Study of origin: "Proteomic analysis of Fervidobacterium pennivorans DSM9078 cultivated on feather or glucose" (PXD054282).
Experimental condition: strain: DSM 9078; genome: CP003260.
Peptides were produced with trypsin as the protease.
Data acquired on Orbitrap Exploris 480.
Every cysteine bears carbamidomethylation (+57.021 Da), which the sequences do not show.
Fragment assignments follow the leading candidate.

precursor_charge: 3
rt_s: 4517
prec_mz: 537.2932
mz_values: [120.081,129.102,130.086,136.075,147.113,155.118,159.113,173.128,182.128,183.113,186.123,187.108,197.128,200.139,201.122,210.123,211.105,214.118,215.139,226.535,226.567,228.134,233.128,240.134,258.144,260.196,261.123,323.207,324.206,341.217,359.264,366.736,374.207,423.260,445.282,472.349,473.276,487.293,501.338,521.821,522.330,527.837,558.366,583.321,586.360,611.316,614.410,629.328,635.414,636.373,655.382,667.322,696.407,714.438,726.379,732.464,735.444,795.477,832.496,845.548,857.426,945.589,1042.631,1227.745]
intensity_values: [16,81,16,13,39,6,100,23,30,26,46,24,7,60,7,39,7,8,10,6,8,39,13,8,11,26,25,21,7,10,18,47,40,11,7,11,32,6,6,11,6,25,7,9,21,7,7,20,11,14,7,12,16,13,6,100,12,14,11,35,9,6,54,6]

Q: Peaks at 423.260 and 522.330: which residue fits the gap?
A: The gap comes to 99.070. The residue that fits is valine (V), residue mass 99.068.

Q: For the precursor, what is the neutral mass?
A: Taking the proton mass 1.00728 off the m/z and then multiplying by 3 gives 1608.858 Da.

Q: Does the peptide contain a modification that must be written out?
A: Negative.

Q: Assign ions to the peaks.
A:
F immonium 120.081
y1-H2O 129.102
y1-NH3 130.086
Y immonium 136.075
y1 147.113
a2 215.139
y2 260.196
y3 423.260
y4 522.330
b5-H2O 629.328
y5 636.373
b11-NH3++ 667.322
b6-H2O 726.379
y6 735.444
b7-H2O 857.426

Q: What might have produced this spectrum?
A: ELEKFPMVNVYLK
Reliability: secure
Apparently also in the isolation window: QVIPYIVLK (2+), giving b2 228.134, b3 341.217, y3 359.264, y4 472.349, y5 635.414, y6 732.464, y7 845.548